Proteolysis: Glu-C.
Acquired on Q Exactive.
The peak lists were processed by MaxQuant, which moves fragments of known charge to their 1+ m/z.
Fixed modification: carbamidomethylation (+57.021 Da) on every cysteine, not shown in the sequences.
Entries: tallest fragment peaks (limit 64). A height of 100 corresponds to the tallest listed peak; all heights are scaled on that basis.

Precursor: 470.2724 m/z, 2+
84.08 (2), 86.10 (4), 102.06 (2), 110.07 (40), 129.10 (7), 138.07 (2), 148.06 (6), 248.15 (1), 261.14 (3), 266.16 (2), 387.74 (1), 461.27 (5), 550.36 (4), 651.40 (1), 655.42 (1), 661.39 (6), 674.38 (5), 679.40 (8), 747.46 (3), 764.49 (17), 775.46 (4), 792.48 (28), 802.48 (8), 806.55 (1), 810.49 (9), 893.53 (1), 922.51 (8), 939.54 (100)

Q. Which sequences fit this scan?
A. HKRKELE, very strong, 99%

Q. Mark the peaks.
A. 84.08 imm K-NH3, 86.10 imm L/I, 102.06 imm E, 110.07 imm H, 148.06 y1, 248.15 b2-H2O, 261.14 y2, 266.16 b2, 387.74 b6-H2O²⁺, 461.27 p-H2O²⁺, 550.36 b4, 651.40 a5, 661.39 b5-H2O, 674.38 y5, 679.40 b5, 764.49 a6, 775.46 b6-NH3, 792.48 b6, 802.48 y6, 939.54 p

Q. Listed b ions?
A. b2, b4, b5 and b6.

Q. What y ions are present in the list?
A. y1, y2, y5 and y6.

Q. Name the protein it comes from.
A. Heat shock 70 kDa protein 1-like (HSPA1L, P34931), residues 596 to 602; the same sequence is also encoded elsewhere (other genes: 1).